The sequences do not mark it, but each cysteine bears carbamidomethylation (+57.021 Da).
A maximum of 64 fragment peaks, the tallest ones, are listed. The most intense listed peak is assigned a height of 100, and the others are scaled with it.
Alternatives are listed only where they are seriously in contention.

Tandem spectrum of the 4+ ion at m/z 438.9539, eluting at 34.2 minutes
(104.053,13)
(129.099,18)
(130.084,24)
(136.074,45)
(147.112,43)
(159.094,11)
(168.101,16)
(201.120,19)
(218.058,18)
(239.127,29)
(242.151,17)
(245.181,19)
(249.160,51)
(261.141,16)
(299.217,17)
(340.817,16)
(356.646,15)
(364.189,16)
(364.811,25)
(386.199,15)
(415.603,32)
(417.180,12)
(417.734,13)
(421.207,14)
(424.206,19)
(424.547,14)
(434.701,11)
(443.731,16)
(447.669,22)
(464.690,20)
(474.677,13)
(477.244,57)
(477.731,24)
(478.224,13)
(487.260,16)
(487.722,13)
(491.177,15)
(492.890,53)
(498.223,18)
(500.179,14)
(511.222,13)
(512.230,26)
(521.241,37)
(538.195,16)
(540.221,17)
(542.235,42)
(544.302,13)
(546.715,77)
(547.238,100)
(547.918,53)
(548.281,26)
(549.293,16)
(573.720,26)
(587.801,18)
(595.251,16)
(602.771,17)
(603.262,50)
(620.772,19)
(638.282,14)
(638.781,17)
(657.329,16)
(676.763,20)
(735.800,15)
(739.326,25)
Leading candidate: LYSNAYLNDLAGCIK + a calcium ion in place of two protons (+37.947 Da) (site open)
Reliability: 90%
Alternatives: none
Source protein: Aldehyde dehydrogenase 1A1 (ALDH1A1, P00352); Position in protein: 114-128; Species: Homo sapiens
Peak labels: 129.099 = y1-H2O+; 130.084 = y1-NH3+; 136.074 = Y immonium; 147.112 = y1+; 239.127 = y4++; 249.160 = a2+; 364.189 = b3+; 434.701 = precursor-NH3++++; 464.690 = y8++; 477.244 = y4+; 478.224 = b4+; 512.230 = y9-H2O++; 521.241 = y9++; 548.281 = y5+; 602.771 = y10++; 638.282 = y11++; 638.781 = y11++ 13C

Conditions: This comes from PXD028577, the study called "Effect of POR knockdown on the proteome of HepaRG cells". Source organism: Homo sapiens. The sample: strain: HepaRG; material: differentiated HepaRG cells. enzyme=trypsin. Recorded on 6550 iFunnel Q-TOF LC/MS.